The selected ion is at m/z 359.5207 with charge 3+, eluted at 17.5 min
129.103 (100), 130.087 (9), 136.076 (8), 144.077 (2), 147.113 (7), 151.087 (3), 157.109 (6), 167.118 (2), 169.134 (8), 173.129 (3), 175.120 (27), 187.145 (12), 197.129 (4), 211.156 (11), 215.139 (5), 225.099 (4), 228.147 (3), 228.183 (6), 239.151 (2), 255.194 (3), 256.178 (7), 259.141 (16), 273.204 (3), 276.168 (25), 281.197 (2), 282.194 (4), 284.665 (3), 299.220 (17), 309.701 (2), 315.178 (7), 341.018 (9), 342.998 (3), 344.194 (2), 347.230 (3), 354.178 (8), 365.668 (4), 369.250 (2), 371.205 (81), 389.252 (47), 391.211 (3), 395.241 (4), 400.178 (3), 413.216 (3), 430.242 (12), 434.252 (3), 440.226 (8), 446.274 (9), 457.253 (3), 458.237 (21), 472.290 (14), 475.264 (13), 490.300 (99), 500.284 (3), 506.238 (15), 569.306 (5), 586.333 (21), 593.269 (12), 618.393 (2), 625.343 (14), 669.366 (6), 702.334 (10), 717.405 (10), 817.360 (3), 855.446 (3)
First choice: RAYDSHSLK
Posterior probability: 90%
PTMs: none | Chemical formula: C46H73N15O15 | Intensity explained: 22% | Bond coverage: 7 of 8 | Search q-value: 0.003 | From protein: ATP-dependent RNA helicase DDX18 (DDX18, Q9NVP1)
Fragment matches:
147.113 y1 +K
347.230 y3 +SL
228.147 b2 +RA
391.211 b3 +Y
506.238 b4 +D
593.269 b5 +S
365.668 b6^2 +H
817.360 b7 +S
129.103 y1-18
130.087 y1-17
400.178 b7-18^2
136.076 imm. Y
Likely interfering peptide: RVDSKTLTR, charge 3, m/z 359.21; its peaks: y1 175.120, b2 256.178, y2 276.168, b3 371.205, y3 389.252, b4 458.237, y4 490.300, b5 586.333, y5 618.393

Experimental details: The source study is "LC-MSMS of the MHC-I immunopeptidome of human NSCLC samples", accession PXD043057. Origin (species): Homo sapiens. A protease was not used on the sample before the peptides were measured. MS/MS acquired on orbitrap.